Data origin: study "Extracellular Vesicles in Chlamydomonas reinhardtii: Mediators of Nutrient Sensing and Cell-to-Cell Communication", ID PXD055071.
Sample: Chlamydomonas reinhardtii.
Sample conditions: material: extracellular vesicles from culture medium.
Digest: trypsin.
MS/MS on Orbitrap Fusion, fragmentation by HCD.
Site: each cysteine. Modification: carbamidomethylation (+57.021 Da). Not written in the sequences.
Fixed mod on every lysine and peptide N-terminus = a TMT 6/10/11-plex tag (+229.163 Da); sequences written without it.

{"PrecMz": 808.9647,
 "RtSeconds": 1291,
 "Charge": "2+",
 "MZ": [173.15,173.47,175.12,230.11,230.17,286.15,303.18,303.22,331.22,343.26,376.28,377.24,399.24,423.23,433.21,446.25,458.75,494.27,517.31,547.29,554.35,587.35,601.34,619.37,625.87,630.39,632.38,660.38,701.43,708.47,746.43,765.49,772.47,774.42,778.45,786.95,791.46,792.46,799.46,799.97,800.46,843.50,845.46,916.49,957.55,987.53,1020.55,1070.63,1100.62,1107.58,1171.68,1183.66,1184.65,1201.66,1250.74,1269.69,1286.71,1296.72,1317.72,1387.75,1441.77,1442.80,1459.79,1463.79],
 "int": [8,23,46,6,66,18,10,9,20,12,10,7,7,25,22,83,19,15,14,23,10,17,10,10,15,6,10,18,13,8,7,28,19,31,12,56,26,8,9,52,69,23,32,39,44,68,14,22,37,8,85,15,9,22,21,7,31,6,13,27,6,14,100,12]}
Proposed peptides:
- TDTLNAAAITIQR, 99%
Mods: only the fixed ones
Molecular formula: C66[13C]4H122N19[15N]O23
Calculated monoisotopic mass: 1615.9096 Da
Precursor error: +3.2 ppm
Explained intensity: 63%
Neutral mass: 1615.915 Da
Identified fragments: y1 175.12 | y2 303.18 | y4 517.31 | y5 630.39 | y6 701.43 | y7 772.47 | y8 843.50 | y9 957.55 | y10 1070.63 | y11 1171.68 | y12 1286.71 | b1 331.22 | b2 446.25 | b3 547.29 | b4 660.38 | b5 774.42 | b6 845.46 | b7 916.49 | b8 987.53 | b9 1100.62 | b10 1201.66 | b12 1442.80 | y2-NH3 286.15 | y3-NH3 399.24 | y12-NH3 1269.69 | b10-H2O 1183.66 | b10-NH3 1184.65 | a1 303.22 | a4 632.38 | a5 746.43 | prec-H2O²⁺ 799.97 | prec-NH3²⁺ 800.46 | intact tag 230.17